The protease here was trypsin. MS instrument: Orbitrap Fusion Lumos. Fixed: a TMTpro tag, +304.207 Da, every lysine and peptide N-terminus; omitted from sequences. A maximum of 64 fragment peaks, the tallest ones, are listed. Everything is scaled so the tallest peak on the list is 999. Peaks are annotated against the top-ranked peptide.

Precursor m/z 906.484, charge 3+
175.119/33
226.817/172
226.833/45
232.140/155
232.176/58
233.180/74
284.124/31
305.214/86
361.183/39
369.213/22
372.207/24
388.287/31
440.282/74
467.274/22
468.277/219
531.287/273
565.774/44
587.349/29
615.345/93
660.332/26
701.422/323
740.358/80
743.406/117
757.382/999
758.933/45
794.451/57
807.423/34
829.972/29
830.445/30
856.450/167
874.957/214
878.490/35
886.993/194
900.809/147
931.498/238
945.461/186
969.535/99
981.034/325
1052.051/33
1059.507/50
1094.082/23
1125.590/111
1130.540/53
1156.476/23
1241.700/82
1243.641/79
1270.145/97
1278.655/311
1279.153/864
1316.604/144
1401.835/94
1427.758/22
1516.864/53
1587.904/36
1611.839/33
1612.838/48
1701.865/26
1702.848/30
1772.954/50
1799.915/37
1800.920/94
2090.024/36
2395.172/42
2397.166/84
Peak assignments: 175.119 [y1 +R] | 232.140 [y2 +G] | 361.183 [y3 +E] | 531.287 [y5 +GI] | 660.332 [y6 +E] | 757.382 [y7 +P] | 856.450 [y8 +V] | 969.535 [y9 +L] | 1401.835 [y10 +K] | 701.422 [y10²⁺] | 1516.864 [y11 +D] | 758.933 [y11²⁺] | 1587.904 [y12 +A] | 794.451 [y12²⁺] | 829.972 [y13²⁺ +A] | 886.993 [y14²⁺ +N] | 1052.051 [y17²⁺ +QSD] | 1125.590 [y18²⁺ +F] | 468.277 [b1 +Y] | 615.345 [b2 +F] | 743.406 [b3 +Q] | 945.461 [b5 +SD] | 1059.507 [b6 +N] | 1130.540 [b7 +A] | 1316.604 [b9 +AD] | 874.957 [b10²⁺ +K] | 931.498 [b11²⁺ +L] | 981.034 [b12²⁺ +V] | 1094.082 [b14²⁺ +PE] | 740.358 [y7-NH3] | 440.282 [a1] | 587.349 [a2] | 900.809 [prec-NH3³⁺] | 284.124 [PEG internal] | 305.214 [intact tag]
Sequence: YFQSDNAADKLVPEGIEGR
Assignment confidence: high
Runners-up: none found
Modifications: only the fixed ones; Chemical formula: C108[13C]14H191N27[15N]4O38; Matched intensity: 66%; Bond coverage: 16 of 18